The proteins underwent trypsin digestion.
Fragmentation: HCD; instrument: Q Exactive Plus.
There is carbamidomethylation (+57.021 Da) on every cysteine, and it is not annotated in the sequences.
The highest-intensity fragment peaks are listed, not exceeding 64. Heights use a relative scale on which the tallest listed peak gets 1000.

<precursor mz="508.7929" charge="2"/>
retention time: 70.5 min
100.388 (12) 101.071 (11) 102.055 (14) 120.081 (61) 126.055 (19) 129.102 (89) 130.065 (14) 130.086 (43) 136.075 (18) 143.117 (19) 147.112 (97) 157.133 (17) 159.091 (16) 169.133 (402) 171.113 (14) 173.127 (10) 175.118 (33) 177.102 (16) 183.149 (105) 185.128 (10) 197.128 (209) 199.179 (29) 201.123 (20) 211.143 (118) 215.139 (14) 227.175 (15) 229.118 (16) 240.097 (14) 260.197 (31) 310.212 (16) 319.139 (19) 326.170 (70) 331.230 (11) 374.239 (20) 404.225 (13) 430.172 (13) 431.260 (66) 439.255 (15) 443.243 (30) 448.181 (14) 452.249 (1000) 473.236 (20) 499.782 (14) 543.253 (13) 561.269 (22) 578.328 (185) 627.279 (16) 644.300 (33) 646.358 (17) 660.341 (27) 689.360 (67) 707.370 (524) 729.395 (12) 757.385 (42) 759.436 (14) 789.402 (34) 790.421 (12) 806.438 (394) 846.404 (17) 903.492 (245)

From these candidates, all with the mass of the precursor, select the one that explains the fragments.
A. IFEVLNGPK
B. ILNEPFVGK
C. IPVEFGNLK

Pick C, IPVEFGNLK. Tally of matched b and y ions: 3 for A, 5 for B and 13 for C.

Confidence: 0.99
Ions assigned:
452.249,y8++
707.370,y6
169.133,int(PV-CO)
806.438,y7
903.492,y8
197.128,int(PV)
578.328,y5
211.143,b2
183.149,a2
147.112,y1
129.102,y1-H2O
326.170,int(PVE)
689.360,y6-H2O
431.260,y4
120.081,F immonium
130.086,y1-NH3
757.385,b7
644.300,int(PVEFGN)
260.197,y2
443.243,y8-H2O++
374.239,y3
201.123,int(VE-CO)
473.236,int(PVEF)
319.139,int(FGN)
310.212,b3
229.118,int(VE)
439.255,b4
102.055,E immonium
499.782,prec-H2O++
448.181,int(EFGN)
729.395,a7